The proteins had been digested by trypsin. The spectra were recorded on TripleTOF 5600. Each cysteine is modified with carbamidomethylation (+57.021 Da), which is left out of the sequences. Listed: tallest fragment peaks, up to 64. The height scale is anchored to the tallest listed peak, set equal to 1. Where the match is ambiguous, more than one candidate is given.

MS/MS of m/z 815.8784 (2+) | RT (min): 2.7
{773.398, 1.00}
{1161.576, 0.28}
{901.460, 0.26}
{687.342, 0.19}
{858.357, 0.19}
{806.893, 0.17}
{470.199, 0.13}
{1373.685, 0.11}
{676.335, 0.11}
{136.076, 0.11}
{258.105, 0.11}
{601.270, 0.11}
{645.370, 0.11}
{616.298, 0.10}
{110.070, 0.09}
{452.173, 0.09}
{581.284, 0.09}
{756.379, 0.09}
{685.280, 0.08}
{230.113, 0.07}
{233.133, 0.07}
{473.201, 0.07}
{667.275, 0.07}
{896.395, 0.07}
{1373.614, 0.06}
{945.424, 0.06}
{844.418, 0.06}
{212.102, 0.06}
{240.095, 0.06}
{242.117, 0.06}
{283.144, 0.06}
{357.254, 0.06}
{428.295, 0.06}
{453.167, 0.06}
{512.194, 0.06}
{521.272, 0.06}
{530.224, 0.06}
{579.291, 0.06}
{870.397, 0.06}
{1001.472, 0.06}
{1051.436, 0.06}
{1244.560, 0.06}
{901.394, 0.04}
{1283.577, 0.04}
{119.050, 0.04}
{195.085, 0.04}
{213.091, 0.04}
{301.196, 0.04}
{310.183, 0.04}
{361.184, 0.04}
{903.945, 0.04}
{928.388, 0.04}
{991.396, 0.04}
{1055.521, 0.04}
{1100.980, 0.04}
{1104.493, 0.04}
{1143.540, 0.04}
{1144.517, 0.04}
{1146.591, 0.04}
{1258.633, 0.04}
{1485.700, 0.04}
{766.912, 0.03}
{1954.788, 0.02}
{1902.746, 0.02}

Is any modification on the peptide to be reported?
Modifications to report: none.

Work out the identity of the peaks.
579.291 y(5); 676.335 y(6); 773.398 y(7); 844.418 y(8); 901.460 y(9); 1161.576 y(11); 581.284 y(11)²⁺; 1373.614 y(13); 258.105 b(2); 858.357 b(8); 756.379 y(7)-NH3; 1143.540 y(11)-H2O; 1144.517 y(11)-NH3; 240.095 b(2)-H2O; 452.173 b(4)-H2O; 453.167 b(4)-NH3; 230.113 a(2); 473.201 PDPY internal; 530.224 PDPYG internal; 136.076 Imm-Y

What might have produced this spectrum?
QEPDPYGAPPPSYGR
Probability correct: 99%

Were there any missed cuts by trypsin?
No site was missed.